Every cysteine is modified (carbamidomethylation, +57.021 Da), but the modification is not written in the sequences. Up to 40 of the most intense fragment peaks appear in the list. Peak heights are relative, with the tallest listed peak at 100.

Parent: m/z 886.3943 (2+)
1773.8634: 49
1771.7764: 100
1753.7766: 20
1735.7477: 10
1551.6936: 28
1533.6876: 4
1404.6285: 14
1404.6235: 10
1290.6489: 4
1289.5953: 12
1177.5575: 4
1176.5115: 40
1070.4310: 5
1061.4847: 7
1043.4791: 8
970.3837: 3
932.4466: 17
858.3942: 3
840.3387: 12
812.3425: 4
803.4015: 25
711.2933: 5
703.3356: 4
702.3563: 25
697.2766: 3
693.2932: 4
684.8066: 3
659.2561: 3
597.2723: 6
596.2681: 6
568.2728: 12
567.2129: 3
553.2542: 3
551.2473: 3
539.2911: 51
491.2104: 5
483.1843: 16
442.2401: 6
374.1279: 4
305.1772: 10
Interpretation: GYFDLDEETYPHGTK - 99%
Modified residues: none
Elemental formula: C80H110N18O28
Calculated monoisotopic mass: 1770.7737 Da
Matched intensity: 76%
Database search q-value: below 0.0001
Neutral mass: 1770.774 Da
Residues the ladder does not order: G1-Y2, G13-K15
Peaks accounted for: 305.18 is y(3) | 442.24 is y(4) | 539.29 is y(5) | 702.36 is y(6) | 803.40 is y(7) | 932.45 is y(8) | 1061.48 is y(9) | 1176.51 is y(10) | 1289.60 is y(11) | 1404.63 is y(12) | 1551.69 is y(13) | 483.18 is b(4) | 596.27 is b(5) | 711.29 is b(6) | 840.34 is b(7) | 1070.43 is b(9) | 1043.48 is y(9)-H2O | 1533.69 is y(13)-H2O | 693.29 is b(6)-H2O | 568.27 is a(5) | 812.34 is a(7) | 1771.78 is p | 491.21 is internal FDLD

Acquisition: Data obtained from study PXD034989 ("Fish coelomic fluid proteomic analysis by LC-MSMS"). enzyme=trypsin. These spectra were measured on timsTOF Pro.